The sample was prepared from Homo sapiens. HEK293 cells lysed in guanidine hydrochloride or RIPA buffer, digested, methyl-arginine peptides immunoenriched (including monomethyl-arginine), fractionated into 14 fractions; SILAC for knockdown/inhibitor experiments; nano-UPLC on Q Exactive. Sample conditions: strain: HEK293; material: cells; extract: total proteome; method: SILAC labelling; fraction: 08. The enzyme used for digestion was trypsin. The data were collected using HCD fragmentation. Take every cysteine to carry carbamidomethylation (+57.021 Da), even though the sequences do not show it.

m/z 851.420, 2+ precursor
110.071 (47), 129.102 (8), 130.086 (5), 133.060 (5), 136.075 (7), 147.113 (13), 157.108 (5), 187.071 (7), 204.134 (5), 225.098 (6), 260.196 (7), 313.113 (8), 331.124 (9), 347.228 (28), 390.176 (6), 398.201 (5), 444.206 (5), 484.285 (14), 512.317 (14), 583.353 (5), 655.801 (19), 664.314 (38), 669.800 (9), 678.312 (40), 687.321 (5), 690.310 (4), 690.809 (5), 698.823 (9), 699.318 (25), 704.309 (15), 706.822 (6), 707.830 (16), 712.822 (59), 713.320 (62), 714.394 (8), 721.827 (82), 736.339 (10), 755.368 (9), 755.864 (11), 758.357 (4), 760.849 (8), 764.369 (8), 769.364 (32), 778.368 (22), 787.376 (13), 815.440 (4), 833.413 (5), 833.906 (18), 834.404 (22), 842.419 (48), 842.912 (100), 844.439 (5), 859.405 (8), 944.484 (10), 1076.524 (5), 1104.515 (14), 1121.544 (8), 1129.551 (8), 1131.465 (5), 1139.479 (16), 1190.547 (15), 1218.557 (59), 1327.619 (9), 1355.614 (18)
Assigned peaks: 842.912: parent-NH3^2, 721.827: b12^2, 713.320: b12-NH3^2, 712.822: b12-H2O^2, 1218.557: b10, 842.419: parent-H2O^2, 110.071: imm(H), 678.312: b11^2, 769.364: b13-H2O^2, 347.228: y3, 778.368: b13^2, 1355.614: b11, 707.830: y12-H2O^2, 512.317: b4, 1104.515: b9, 484.285: y4, 147.113: y1, 944.484: b8, 1327.619: a11, 669.800: b11-NH3^2, 714.394: b6, 129.102: y1-H2O, 764.369: y13-H2O^2, 859.405: y7, 260.196: y2, 225.098: HS internal, 130.086: y1-NH3, 1076.524: a9, 583.353: b5, 758.357: y6
Proposed sequence: RLLEAMETCNHSLK
Certainty: 99%
Competing matches: -
Molecular formula: C70H120N22O23S2
Explained intensity: 69%
Bonds covered: 10 of 13
Source protein: 5'-3' exoribonuclease 1 (XRN1, Q8IZH2)
Location: 573-586
Observed mass: 1700.825 Da
Order taken from the database: R1-E4